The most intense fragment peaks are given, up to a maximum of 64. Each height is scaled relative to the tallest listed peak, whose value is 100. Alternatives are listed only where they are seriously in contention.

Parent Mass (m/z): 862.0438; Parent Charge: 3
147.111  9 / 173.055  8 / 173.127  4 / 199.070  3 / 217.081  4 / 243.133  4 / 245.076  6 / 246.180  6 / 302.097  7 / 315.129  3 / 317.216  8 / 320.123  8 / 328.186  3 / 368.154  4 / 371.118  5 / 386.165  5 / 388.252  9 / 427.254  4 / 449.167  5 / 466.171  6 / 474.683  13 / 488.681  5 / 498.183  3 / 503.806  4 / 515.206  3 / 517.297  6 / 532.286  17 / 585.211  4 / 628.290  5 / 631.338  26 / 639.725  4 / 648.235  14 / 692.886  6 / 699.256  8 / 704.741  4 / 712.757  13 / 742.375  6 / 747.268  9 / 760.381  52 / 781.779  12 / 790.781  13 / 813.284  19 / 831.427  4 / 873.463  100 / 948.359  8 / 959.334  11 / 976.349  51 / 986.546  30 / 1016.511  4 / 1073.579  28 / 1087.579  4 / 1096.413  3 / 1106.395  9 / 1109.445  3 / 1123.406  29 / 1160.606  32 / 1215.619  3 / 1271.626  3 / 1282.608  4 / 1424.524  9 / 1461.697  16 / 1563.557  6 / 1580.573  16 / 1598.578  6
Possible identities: {"NSMHDNNYFGDESSIIENEAAVK": 0.99}
Modified residues: none
Monoisotopic mass: 2583.1184 Da
Precursor error: -3.4 ppm
Explained intensity: 83%
Cleavages seen: 17 of 22
Neutral mass: 2583.110 Da
Peptide ends: one end was not made by the enzyme
Assignments: 147.11: y(1) | 246.18: y(2) | 317.22: y(3) | 388.25: y(4) | 517.30: y(5) | 631.34: y(6) | 760.38: y(7) | 873.46: y(8) | 986.55: y(9) | 1073.58: y(10) | 1160.61: y(11) | 1461.70: y(14) | 585.21: b(5) | 699.26: b(6) | 813.28: b(7) | 976.35: b(8) | 488.68: b(8)++ | 1123.41: b(9) | 648.24: b(11)++ | 1424.52: b(12) | 712.76: b(12)++ | 1598.58: b(14) | 742.38: y(7)-H2O | 1271.63: y(12)-H2O | 959.33: b(8)-NH3 | 1106.40: b(9)-NH3 | 639.73: b(11)-NH3++ | 747.27: b(13)-H2O++ | 1580.57: b(14)-H2O | 790.78: b(14)-H2O++ | 948.36: a(8) | 173.06: internal-GD | 199.07: internal-ES-H2O | 217.08: internal-ES | 243.13: internal-IE | 245.08: internal-DE | 302.10: internal-GDE | 315.13: internal-NEA | 320.12: internal-FGD | 386.17: internal-NEAA | 449.17: internal-FGDE

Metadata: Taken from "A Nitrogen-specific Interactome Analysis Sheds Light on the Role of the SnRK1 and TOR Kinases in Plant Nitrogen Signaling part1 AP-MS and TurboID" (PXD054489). Species sampled: Arabidopsis thaliana. Sample conditions: strain: PSB-D cell culture; material: cell suspension culture cells. Digestion was done with trypsin. The data come from Q Exactive.